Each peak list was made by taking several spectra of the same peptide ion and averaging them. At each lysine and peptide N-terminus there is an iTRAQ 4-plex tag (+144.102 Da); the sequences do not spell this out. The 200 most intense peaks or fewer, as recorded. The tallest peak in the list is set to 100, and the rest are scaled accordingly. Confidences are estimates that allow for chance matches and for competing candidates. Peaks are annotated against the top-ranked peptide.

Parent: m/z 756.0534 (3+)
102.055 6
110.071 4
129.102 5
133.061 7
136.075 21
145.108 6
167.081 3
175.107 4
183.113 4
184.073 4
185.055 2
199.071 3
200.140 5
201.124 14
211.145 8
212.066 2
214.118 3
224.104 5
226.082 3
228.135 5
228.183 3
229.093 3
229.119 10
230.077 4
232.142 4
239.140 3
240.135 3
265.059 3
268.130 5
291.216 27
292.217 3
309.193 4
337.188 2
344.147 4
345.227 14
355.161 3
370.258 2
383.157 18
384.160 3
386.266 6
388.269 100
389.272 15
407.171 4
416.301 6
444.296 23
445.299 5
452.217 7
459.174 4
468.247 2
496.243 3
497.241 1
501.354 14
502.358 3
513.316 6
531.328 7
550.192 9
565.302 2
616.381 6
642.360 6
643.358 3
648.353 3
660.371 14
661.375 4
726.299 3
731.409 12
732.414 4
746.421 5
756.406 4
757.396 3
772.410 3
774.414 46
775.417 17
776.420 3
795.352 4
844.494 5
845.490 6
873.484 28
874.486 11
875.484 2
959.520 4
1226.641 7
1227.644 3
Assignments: 102.055 immonium E; 145.108 tag ion; 201.124 int. LD-CO; 211.145 int. IP; 214.118 int. NV; 229.119 int. LD; 232.142 b1+; 265.059 int. PS[Phospho]; 291.216 y1+; 292.217 y1+ isotope; 344.147 int. DID; 345.227 b2+; 370.258 y2-H2O+; 388.269 y2+; 389.272 y2+ isotope; 416.301 a3+; 444.296 b3+; 445.299 b3+ isotope; 459.174 int. DIDD; 501.354 y3+; 502.358 y3+ isotope; 513.316 b4-H2O+; 531.328 b4+; 550.192 int. PS[Phospho]GLD; 616.381 y4+; 642.360 b5-H2O+; 643.358 b5-H2O+ isotope; 648.353 y11-H3PO4++; 660.371 b5+; 661.375 b5+ isotope; 731.409 y5+; 732.414 y5+ isotope; 746.421 a6+; 774.414 b6+; 775.417 b6+ isotope; 776.420 b6+ 2nd isotope; 844.494 y6+; 845.490 a7+; 873.484 b7+; 874.486 b7+ isotope; 875.484 b7+ 2nd isotope; 959.520 y7+
Peptide call: SLVSENVPS[Phospho]GLDIDDIPK (0.99)
PTMs: phosphorylation on S9
Chemical formula: C90[13C]6H161N22[15N]2O36P
Theoretical neutral mass: 2265.1385 Da
Matched intensity: 72%
Cleavages seen: 14 of 17
Order not shown by the fragments: P8-L11

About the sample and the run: The sample analysed here came from Plasmodium falciparum. Note that fragmentation was by HCD.